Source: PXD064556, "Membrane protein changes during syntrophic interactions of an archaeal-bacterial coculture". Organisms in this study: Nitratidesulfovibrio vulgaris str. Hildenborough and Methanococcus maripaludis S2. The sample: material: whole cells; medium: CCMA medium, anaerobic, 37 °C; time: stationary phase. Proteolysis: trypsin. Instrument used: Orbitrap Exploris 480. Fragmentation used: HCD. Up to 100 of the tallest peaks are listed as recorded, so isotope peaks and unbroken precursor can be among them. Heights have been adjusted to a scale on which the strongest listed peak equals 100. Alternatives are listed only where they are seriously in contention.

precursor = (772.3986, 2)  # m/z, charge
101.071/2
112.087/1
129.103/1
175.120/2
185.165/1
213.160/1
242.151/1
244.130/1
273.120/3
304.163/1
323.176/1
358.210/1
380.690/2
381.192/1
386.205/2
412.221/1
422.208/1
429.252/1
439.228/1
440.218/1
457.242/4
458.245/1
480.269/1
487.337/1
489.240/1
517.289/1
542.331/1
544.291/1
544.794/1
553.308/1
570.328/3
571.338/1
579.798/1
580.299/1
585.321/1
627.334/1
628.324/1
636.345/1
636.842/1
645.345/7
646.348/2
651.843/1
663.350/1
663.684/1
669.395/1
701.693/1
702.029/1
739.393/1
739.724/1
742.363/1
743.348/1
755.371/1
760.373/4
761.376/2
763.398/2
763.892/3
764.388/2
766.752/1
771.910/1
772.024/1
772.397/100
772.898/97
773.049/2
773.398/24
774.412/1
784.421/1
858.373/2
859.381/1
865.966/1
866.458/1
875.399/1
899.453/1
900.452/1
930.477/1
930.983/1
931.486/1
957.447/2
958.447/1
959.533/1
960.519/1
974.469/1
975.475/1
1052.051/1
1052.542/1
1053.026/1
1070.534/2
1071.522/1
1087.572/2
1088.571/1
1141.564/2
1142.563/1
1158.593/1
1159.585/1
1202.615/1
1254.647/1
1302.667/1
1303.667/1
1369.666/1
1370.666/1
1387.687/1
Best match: SGQLAIVDDQGRER
Estimated probability: 99%
Mods: none
Molecular formula: C62H106N22O24
Monoisotopic mass: 1542.7750 Da
Precursor mass error: +4.9 ppm
Explained intensity: 89%
Assigned peaks: y1 at 175.120, y2 at 304.163, y4 at 517.289, y5 at 645.345, y6 at 760.373, y7 at 875.399, y8 at 974.469, y10 at 1158.593, y10^2 at 579.798, y11^2 at 636.345, b3 at 273.120, b4 at 386.205, b5 at 457.242, b6 at 570.328, b7 at 669.395, b8 at 784.421, b9 at 899.453, b13 at 1369.666, y5-18 at 627.334, y5-17 at 628.324, y6-18 at 742.363, y6-17 at 743.348, y7-17 at 858.373, y8-17 at 957.447, y9-17 at 1070.534, y10-17 at 1141.564, y11-17 at 1254.647, b5-18 at 439.228, b5-17 at 440.218, a4 at 358.210, a6 at 542.331, prec-18^2 at 763.398, prec-17^2 at 763.892, prec^2 at 772.397, int(IV-28) at 185.165, int(IV) at 213.160, int(QL) at 242.151, imm Q at 101.071, imm R-17 at 112.087, b5 iso1 at 458.245, y10^2 iso1 at 580.299, y11^2 iso1 at 636.842, y5 iso1 at 646.348, y6 iso1 at 761.376, prec-17^2 iso1 at 764.388, prec^2 iso1 at 772.898, prec^2 iso2 at 773.398, y7-17 iso1 at 859.381, b9 iso1 at 900.452, y8-17 iso1 at 958.447, y8 iso1 at 975.475, y10-17 iso1 at 1142.563, b13 iso1 at 1370.666